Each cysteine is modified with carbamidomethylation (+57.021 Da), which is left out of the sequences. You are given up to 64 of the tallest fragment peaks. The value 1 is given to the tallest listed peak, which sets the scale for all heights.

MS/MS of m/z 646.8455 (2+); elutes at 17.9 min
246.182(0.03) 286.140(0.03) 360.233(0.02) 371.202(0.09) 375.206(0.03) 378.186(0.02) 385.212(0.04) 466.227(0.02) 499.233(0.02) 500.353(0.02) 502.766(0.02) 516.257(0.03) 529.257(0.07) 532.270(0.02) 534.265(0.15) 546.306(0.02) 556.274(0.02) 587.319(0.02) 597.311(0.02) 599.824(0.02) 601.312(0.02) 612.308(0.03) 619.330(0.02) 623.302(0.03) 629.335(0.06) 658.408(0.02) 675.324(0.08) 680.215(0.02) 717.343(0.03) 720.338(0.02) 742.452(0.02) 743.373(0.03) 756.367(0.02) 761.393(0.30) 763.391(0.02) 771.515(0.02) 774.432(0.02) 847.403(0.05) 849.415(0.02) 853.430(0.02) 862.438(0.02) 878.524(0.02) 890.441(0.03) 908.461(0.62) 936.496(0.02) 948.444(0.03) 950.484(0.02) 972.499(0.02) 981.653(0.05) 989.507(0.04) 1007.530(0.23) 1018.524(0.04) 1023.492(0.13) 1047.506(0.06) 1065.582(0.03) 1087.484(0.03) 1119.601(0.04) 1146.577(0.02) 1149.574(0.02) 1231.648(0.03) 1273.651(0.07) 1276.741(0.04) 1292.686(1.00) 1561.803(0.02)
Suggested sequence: GDIVFNIYHSK, strong
Modified residues: none | Molecular formula: C60H89N15O17 | Precursor error: +15.7 ppm | Explained intensity: 40% | Backbone bonds with an ion: 5 of 10 | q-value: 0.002 | Species: Mus musculus | Measured neutral mass: 1291.676 Da
Fragment matches:
b3: 286.140
y3: 371.202
b4: 385.212
y4-H2O: 516.257
b5: 532.270
y4: 534.265
y5-H2O: 629.335
y6-H2O: 743.373
y6: 761.393
y7-H2O: 890.441
y7: 908.461
y8-H2O: 989.507
y8: 1007.530

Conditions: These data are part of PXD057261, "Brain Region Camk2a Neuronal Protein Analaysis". The sample originates from Mus musculus. Brain tissue sonicated in urea/SDS lysis buffer, lipid and nucleic acid removal, pre-clearing, enrichment of azide-labelled proteins on DBCO agarose beads, digestion, desalting; nanoElute C18 25 cm, 32 min gradient, timsTOF Pro DDA-PASEF. Protease used: trypsin. What were the spectra measured on? timsTOF Pro.